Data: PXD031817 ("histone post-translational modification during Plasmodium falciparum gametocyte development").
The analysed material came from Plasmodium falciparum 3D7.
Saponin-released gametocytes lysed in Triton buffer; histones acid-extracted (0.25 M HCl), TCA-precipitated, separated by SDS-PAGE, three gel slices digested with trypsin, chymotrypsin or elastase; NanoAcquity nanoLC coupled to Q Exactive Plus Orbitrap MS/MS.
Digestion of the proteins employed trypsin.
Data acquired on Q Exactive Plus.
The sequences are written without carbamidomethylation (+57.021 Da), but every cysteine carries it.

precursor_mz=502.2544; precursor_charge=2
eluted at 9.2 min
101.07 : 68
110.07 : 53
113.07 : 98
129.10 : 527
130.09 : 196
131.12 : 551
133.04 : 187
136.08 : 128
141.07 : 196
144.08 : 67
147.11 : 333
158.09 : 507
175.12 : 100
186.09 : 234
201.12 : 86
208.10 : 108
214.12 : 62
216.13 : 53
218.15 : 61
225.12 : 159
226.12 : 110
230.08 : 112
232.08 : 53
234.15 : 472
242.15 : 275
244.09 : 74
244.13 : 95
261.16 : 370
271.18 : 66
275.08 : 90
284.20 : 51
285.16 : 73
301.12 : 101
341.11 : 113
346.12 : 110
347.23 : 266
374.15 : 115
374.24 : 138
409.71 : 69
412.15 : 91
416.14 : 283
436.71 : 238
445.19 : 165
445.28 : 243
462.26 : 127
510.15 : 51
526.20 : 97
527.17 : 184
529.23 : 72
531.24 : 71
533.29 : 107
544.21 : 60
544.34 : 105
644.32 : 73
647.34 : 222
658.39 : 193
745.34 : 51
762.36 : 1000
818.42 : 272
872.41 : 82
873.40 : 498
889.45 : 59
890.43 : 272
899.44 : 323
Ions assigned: y1-H2O at 129.10 | y1-NH3 at 130.09 | imm. C(cam) at 133.04 | y1 at 147.11 | a2 at 158.09 | b2 at 186.09 | y2-NH3 at 244.13 | y2 at 261.16 | internal VAI at 284.20 | internal NVA at 285.16 | b3 at 346.12 | internal CNV at 374.15 | y3 at 374.24 | y7²⁺ at 409.71 | internal ACNV at 445.19 | y4 at 445.28 | y5 at 544.34 | y6 at 658.39 | y7 at 818.42 | y8 at 889.45
Candidate: NACNVAINK, 99%
Elemental formula: C40H70N14O14S
Theoretical neutral mass: 1002.4917 Da
Mass error: +2.6 ppm
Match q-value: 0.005
From protein: T-complex protein 1 subunit eta (MAL3P3.6, O77323)
Measured neutral mass: 1002.494 Da
Residues the ladder does not order: none
Further peaks fit a co-eluting peptide: IQDNADISK [z=2] - y2 at 234.15 | b2 at 242.15 | y3 at 347.23 | y4 at 462.26 | y5 at 533.29 | y6 at 647.34 | y7 at 762.36 | y8 at 890.43